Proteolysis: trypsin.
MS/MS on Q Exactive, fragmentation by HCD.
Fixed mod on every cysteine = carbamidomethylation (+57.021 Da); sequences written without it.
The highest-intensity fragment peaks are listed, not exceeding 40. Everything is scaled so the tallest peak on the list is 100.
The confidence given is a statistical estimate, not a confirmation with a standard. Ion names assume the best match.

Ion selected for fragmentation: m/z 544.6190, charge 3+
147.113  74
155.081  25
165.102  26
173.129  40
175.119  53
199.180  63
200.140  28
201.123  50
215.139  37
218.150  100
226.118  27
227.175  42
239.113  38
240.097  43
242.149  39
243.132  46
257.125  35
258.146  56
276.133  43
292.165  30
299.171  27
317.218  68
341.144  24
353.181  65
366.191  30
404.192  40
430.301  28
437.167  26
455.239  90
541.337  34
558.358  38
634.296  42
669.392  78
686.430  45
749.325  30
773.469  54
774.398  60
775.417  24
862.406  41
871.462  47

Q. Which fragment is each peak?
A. y1 +K = 147.113; y2 +A = 218.150; y3 +V = 317.218; y4 +I = 430.301; y5 +Q = 558.358; b2 +YK = 292.165; y2-H2O = 200.140; y2-NH3 = 201.123; y5-NH3 = 541.337; y6-NH3 = 669.392; int. FQQ = 404.192; int. SSFD = 437.167

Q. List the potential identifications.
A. YKSSFDAFQQIVAK
Estimated probability: 99%

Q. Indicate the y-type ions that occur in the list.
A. y1, y2, y3, y4 and y5.